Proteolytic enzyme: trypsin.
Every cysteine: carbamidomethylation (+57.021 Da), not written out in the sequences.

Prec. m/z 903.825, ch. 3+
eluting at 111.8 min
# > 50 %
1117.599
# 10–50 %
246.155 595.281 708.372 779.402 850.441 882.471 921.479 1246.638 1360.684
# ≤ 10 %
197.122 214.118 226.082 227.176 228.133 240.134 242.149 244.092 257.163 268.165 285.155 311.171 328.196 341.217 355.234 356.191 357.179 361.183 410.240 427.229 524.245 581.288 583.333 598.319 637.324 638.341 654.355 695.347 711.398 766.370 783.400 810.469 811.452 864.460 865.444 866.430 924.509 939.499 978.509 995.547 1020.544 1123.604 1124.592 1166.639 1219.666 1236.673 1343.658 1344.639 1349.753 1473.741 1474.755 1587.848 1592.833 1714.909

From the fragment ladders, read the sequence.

The precursor ion (m/z 903.825, charge 3+) has a neutral mass of 2708.453 Da.

y ladder (C-terminus first), start = water + proton (19.018):
y2 246.155: +227.137 = a gap that could be A + R, or L/I + N, or Q + V
y3 361.183: +115.028 = D
y4 524.245: +163.062 = Y
y5 595.281: +71.036 = A
y6 708.372: +113.091 = L/I
y7 779.402: +71.030 = A
y8 850.441: +71.039 = A
y9 921.479: +71.038 = A
y10 1020.544: +99.065 = V
y11 1117.599: +97.055 = P
y12 1246.638: +129.039 = E
y13 1360.684: +114.046 = N
y(n) 1714.909: +354.225 = an unassigned stretch
From: last y ion; to: whole peptide (MH+); difference: 994.55 = an unassigned stretch

b ladder from the N-terminus, baseline proton = 1.007:
b(n) 214.118: +213.111 = a gap that could be G + R, or N + V
b(n) 285.155: +71.037 = A
b(n) 356.191: +71.036 = A
b(n) 427.229: +71.038 = A
b(n) 654.355: +227.126 = a gap that could be A + R, or L/I + N, or Q + V
b(n) 783.400: +129.045 = E
b(n) 882.471: +99.071 = V
b(n) 995.547: +113.076 = L/I
b(n) 1123.604: +128.057 = Q

b 1123.604 plus y 1360.684 differs from the neutral mass plus two protons by 226.18 = perhaps L/I + L/I

Result: <gap 213.111>AAA<gap 227.126>EVLQ<gap 226.18>NEPVAAALAYD<gap 227.137>, incomplete where a mass is shown. L is written for L/I.

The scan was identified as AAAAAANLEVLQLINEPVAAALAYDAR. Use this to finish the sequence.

The gap of 213.111 is AAA, calculated 213.111.
The gap of 227.126 is NL, calculated 227.127.
The gap of 226.18 is LI, calculated 226.168.
The gap of 227.137 is AR, calculated 227.138.
Calculated mass 2708.450 Da; observed 2708.453 Da.

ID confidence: very strong
Fragment annotation:
1117.599  y11
1360.684  y13
921.479  y9
850.441  y8
246.155  y2
779.402  y7
882.471  b10
595.281  y5
1246.638  y12
708.372  y6
1020.544  y10
524.245  y4
214.118  b3
783.400  b9
1123.604  b12
356.191  b5
995.547  b11
285.155  b4
865.444  b10-NH3
268.165  int. PVA
654.355  b8
242.149  int. LQ
244.092  int. NE
361.183  y3
427.229  b6
1219.666  b13-NH3
766.370  b9-NH3
341.217  int. VLQ
228.133  int. NL
328.196  a5
637.324  b8-NH3
1343.658  y13-NH3
355.234  int. LQL
410.240  int. PVAAA
864.460  b10-H2O
226.082  int. NE-H2O
227.176  int. LI
1714.909  y16